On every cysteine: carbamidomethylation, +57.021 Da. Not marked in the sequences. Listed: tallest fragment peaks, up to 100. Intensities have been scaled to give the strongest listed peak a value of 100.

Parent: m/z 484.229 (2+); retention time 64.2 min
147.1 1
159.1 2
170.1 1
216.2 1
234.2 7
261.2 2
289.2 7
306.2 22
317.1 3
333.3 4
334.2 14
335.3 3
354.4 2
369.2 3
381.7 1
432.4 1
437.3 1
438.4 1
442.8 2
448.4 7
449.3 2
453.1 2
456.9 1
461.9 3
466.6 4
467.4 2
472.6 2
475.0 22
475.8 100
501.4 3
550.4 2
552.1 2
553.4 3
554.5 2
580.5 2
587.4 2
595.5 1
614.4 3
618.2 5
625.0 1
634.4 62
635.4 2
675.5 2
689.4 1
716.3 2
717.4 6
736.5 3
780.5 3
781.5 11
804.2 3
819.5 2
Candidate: WFGEDVSK (confident, 99%)
Modified residues: none
Chemical formula: C45H62N10O14
Calculated monoisotopic mass: 966.4447 Da
Share of listed intensity explained: 46%
Backbone bonds with an ion: 6 of 7
Species: Bacillus subtilis
Ions assigned:
| m/z | ion |
|---|---|
| 234.2 | y2 |
| 333.3 | y3 |
| 448.4 | y4 |
| 289.2 | y5^2 |
| 634.4 | y6 |
| 781.5 | y7 |
| 334.2 | b2 |
| 635.4 | b5 |
| 306.2 | a2 |
| 475.0 | parent-H2O^2 |
| 449.3 | y4 13C |

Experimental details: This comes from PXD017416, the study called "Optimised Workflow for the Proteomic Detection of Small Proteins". The biological source of the sample is Bacillus subtilis subsp. subtilis str. 168. The sample: strain: 168 trp+; material: cells; extract: trypsin digest; method: LTQ Orbitrap Elite, CID. The proteins were cleaved with trypsin. The fragmentation method was CID. Fragment masses are of low resolution, good to about 0.5 m/z.